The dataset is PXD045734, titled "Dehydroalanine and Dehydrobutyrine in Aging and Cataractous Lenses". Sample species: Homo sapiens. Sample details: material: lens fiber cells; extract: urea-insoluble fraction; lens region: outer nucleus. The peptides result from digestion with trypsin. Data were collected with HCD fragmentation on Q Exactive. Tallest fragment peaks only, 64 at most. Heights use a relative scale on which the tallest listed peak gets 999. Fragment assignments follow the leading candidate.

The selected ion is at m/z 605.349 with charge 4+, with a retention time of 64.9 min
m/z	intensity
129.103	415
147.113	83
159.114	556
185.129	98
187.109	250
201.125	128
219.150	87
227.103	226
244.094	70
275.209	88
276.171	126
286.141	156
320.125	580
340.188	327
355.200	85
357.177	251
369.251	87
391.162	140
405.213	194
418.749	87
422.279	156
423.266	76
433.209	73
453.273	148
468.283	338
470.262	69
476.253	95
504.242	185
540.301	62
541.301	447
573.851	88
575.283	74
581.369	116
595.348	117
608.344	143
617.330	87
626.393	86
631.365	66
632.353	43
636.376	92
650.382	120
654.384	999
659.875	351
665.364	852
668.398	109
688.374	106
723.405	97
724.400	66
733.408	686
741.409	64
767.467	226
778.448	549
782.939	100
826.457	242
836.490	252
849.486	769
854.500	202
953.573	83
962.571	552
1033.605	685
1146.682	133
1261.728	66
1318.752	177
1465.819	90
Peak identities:
m/z 654.384: b6
m/z 665.364: y6
m/z 849.486: y8
m/z 733.408: y14^2
m/z 1033.605: y10
m/z 320.125: int. FGD
m/z 159.114: a2
m/z 962.571: y9
m/z 778.448: y7
m/z 541.301: b5
m/z 129.103: y1-H2O
m/z 659.875: y13^2
m/z 468.283: b9-H2O^2
m/z 340.188: int. PQ(deam)I
m/z 836.490: b8-H2O
m/z 357.177: int. GDIA
m/z 187.109: b2
m/z 826.457: y16^2
m/z 227.103: int. PQ(deam)
m/z 767.467: b7
m/z 854.500: b8
m/z 405.213: int. EFK
m/z 1318.752: y13
m/z 286.141: int. GDI
m/z 422.279: y3
m/z 453.273: int. PQ(deam)IL
m/z 608.344: y5
m/z 391.162: int. GGEF
m/z 1146.682: y11
m/z 201.125: int. LS
m/z 276.171: int. FK
m/z 782.939: y15^2
m/z 185.129: int. IA
m/z 636.376: b6-H2O
m/z 1465.819: y14
m/z 573.851: y11^2
m/z 275.209: y2
m/z 369.251: int. IALA
m/z 418.749: b8-H2O^2
m/z 626.393: a6
m/z 355.200: int. KPQ(deam)
m/z 147.113: y1
m/z 953.573: b9
m/z 433.209: int. FGDI
m/z 244.094: int. GGE
m/z 631.365: y12^2
m/z 724.400: y14-H2O^2
m/z 1261.728: y12
m/z 540.301: int. PQ(deam)ILS
Ranking:
- SVKPQ(deam)ILSVFGDIALAIGGEFKK, firm
PTMs: deamidation on Q5; Molecular formula: C113H184N26O32; Calculated monoisotopic mass: 2417.3570 Da; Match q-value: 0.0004; From protein: Importin subunit beta-1 (KPNB1, Q14974); Protein positions: 708-730; Measured neutral mass: 2417.367 Da; Order not shown by the fragments: S1-V2, K3-Q5, G19-E20